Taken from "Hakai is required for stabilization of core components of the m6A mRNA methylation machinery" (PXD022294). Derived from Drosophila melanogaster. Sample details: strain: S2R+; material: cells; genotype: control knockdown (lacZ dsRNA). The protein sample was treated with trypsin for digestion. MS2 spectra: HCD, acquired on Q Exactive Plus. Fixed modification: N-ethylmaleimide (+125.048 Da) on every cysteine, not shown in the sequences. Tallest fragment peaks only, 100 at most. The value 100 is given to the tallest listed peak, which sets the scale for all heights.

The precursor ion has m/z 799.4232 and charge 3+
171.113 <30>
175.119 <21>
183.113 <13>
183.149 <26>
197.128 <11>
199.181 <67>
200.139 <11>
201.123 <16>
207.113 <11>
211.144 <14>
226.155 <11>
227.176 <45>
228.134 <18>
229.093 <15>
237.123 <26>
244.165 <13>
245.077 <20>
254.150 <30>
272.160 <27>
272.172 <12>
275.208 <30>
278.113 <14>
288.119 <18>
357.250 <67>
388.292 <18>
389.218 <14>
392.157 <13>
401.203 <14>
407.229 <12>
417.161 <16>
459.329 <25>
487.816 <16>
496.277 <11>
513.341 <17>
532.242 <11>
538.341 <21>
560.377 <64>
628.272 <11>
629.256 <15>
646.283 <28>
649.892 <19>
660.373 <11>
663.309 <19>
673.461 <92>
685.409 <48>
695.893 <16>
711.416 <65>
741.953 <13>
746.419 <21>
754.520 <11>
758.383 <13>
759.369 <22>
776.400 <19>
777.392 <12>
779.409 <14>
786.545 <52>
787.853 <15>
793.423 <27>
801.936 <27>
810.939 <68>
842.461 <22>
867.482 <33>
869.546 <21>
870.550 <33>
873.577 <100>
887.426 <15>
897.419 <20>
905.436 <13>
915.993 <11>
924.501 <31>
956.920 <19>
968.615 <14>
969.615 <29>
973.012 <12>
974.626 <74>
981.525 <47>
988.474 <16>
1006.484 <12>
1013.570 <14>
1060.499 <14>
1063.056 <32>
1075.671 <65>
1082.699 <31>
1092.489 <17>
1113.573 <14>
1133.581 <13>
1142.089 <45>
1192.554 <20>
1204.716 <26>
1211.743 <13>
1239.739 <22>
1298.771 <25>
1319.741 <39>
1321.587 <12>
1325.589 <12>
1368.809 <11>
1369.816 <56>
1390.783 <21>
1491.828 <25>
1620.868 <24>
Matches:
- IGTYNNIETADETTSIITALKK (near certain)
Mods: none | Chemical formula: C104H174N26O38 | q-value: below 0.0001 | Protein match: LD22662p (SNF4Agamma, Q9VDD2) | Taxon: Drosophila melanogaster | Precursor neutral mass: 2395.248 Da | Stretches of unproven order: none
Ion assignments: y2 at 275.208; y3 at 388.292; y4 at 459.329; y5 at 560.377; y6 at 673.461; y7 at 786.545; y8 at 873.577; y9 at 974.626; y9 2+ at 487.816; y10 at 1075.671; y10 2+ at 538.341; y11 at 1204.716; y12 at 1319.741; y12 2+ at 660.373; y13 at 1390.783; y13 2+ at 695.893; y14 at 1491.828; y14 2+ at 746.419; y15 at 1620.868; y15 2+ at 810.939; y16 2+ at 867.482; y17 2+ at 924.501; y18 2+ at 981.525; y19 2+ at 1063.056; y20 2+ at 1113.573; y21 2+ at 1142.089; b2 at 171.113; b3 at 272.160; b6 at 663.309; b7 at 776.400; b8 at 905.436; b9 at 1006.484; b11 at 1192.554; b12 at 1321.587; y15-H2O 2+ at 801.936; y17-NH3 2+ at 915.993; y18-NH3 2+ at 973.012; y21-NH3 2+ at 1133.581; b3-H2O at 254.150; b5-NH3 at 532.242; b6-NH3 at 646.283; b7-H2O at 758.383; b7-NH3 at 759.369; b8-H2O at 887.426; b9-H2O at 988.474; b10-NH3 at 1060.499; a3 at 244.165; precursor-H2O 3+ at 793.423; internal SI-H2O at 183.113; internal NI-CO at 200.139; internal SI at 201.123; internal NI at 228.134; internal NN at 229.093; internal DE at 245.077; internal YN at 278.113; internal TAD at 288.119; internal YNN at 392.157; internal ETAD at 417.161
Apparently also in the isolation window: LIASELVDLKGVPLK, charge 2, m/z 797.99; its peaks: b2 at 227.176; y3 at 357.250; y5 at 513.341; y7 at 754.520; y8 at 869.546; y9 at 968.615; y13 at 1368.809